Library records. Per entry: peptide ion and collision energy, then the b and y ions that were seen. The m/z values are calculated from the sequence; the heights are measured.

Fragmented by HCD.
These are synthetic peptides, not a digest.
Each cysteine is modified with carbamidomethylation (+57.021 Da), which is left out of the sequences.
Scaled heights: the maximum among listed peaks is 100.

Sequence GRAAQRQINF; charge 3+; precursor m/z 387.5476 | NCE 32
166.086	74 "y1"
214.130	12 "b2"
285.167	22 "b3"
320.686	87 "b6^2+"
356.204	22 "b4"
384.715	100 "b7^2+"
441.257	22 "b8^2+"
498.278	54 "b9^2+"
640.364	9 "b6"

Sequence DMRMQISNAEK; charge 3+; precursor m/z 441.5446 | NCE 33
147.113	66 "y1"
247.075	5 "b2"
267.612	1 "b4^2+"
274.637	2 "y5^2+"
276.155	21 "y2"
331.641	6 "b5^2+"
347.193	26 "y3"
403.176	49 "b3"
461.235	25 "y4"
534.216	32 "b4"
538.779	26 "y9^2+"
548.267	100 "y5"
604.300	5 "y10^2+"
661.352	22 "y6"
662.275	64 "b5"
775.359	5 "b6"
789.410	2 "y7"
862.391	1 "b7"
920.451	1 "y8"

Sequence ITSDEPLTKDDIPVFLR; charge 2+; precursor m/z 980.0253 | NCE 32
175.119	25 "y1"
215.139	26 "b2"
288.203	8 "y2"
302.171	1 "b3"
417.198	16 "b4"
435.271	12 "y3"
534.340	3 "y4"
546.241	16 "b5"
551.816	4 "y9^2+"
602.340	11 "y10^2+"
631.393	80 "y5"
643.293	11 "b6"
658.882	4 "y11^2+"
707.409	100 "y12^2+"
744.477	71 "y6"
756.377	5 "b7"
771.930	17 "y13^2+"
829.443	8 "y14^2+"
857.425	3 "b8"
859.504	30 "y7"
872.959	22 "y15^2+"
923.483	20 "y16^2+"
974.531	53 "y8"
985.520	2 "b9"
1100.547	4 "b10"
1102.625	39 "y9"
1203.673	44 "y10"
1215.574	13 "b11"
1316.757	12 "y11"
1328.658	7 "b12"
1413.810	60 "y12"
1542.853	4 "y13"
1657.880	2 "y14"
1671.848	1 "b15"
1744.912	4 "y15"
1784.932	1 "b16"

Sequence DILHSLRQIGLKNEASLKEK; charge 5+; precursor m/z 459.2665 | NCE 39
147.113	91 "y1"
202.127	67 "y5^3+"
229.118	71 "b2"
240.134	91 "b4^2+"
259.171	6 "y4^2+"
276.155	78 "y2"
302.687	15 "y5^2+"
338.205	8 "y6^2+"
342.202	6 "b3"
387.228	14 "y10^3+"
404.250	90 "y3"
418.243	12 "b7^2+"
479.261	16 "b4"
482.272	32 "b8^2+"
517.334	63 "y4"
523.796	8 "y9^2+"
567.325	33 "b10^2+"
604.366	100 "y5"
623.867	12 "b11^2+"
675.404	64 "y6"
687.914	7 "b12^2+"
804.446	29 "y7"
918.489	25 "y8"
1133.643	10 "b10"

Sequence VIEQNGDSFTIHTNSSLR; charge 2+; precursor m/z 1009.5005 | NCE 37
175.119	45 "y1"
213.160	38 "b2"
576.310	29 "y5"
677.358	64 "y6"
814.417	100 "y7"
927.501	42 "y8"
1028.548	39 "y9"
1175.617	23 "y10"
1262.649	35 "y11"
1377.676	25 "y12"
1434.697	18 "y13"
1548.740	25 "y14"

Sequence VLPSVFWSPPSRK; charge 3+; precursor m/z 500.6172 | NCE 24
147.113	2 "y1"
213.160	16 "b2"
292.679	9 "y5^2+"
336.195	1 "y6^2+"
429.235	1 "y7^2+"
487.299	5 "y4"
502.769	2 "y8^2+"
552.303	4 "y9^2+"
584.352	13 "y5"
595.819	7 "y10^2+"
644.346	100 "y11^2+"
671.383	8 "y6"
700.888	3 "y12^2+"
857.463	6 "y7"
1004.531	4 "y8"
1103.600	1 "y9"